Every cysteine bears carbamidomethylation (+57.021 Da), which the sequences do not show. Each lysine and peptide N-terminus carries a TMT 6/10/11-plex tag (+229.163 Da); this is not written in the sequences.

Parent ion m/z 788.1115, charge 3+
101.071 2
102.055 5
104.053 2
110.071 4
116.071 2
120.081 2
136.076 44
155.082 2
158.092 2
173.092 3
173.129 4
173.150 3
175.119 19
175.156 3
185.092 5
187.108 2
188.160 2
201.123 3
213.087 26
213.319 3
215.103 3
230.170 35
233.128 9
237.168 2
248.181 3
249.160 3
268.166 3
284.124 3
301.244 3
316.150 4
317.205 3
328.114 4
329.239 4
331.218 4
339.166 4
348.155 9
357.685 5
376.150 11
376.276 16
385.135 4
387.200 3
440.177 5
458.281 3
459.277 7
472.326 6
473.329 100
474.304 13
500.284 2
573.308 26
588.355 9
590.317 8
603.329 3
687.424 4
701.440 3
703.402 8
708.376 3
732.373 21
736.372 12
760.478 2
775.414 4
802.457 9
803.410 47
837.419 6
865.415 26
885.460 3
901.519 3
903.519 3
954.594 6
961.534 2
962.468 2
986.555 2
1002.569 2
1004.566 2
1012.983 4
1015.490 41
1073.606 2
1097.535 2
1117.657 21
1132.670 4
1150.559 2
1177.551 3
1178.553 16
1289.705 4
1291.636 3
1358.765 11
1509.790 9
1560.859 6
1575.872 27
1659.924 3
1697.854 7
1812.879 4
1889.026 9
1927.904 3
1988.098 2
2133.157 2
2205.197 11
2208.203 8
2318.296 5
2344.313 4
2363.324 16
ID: TQMLVTTPEKWDVVTR
Match probability: 90%
Other possibilities: none close
PTMs: only the fixed ones
Formula: C100[13C]8H178N24[15N]2O30S
Error: -0.2 ppm
Intensity explained: 18%
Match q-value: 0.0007
Taxon: Homo sapiens
Measured neutral mass: 2361.313 Da
Assigned peaks:
whole tag	230.170
y1	175.119
y4	474.304
y9	1358.765
b12	1889.026
b3	590.317
b4	703.402
b2	459.277
y11	1560.859
imm(E)	102.055
y7	1132.670
y6	775.414
b1	331.218
y12	1659.924
b6	903.519
imm(Q)	101.071
imm(M)	104.053
y1-NH3	158.092
b7-H2O	986.555
b13	1988.098
b7	1004.566

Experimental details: Source species: Homo sapiens. The sample: material: esophageal biopsy; multiplexed: Barrett's esophagus, paired adjacent normal and non-Barrett's control biopsies. Digestion: trypsin. Acquisition instrument: Q Exactive HF-X. Fragment peaks have been charge-reduced to 1+ wherever their charge could be determined.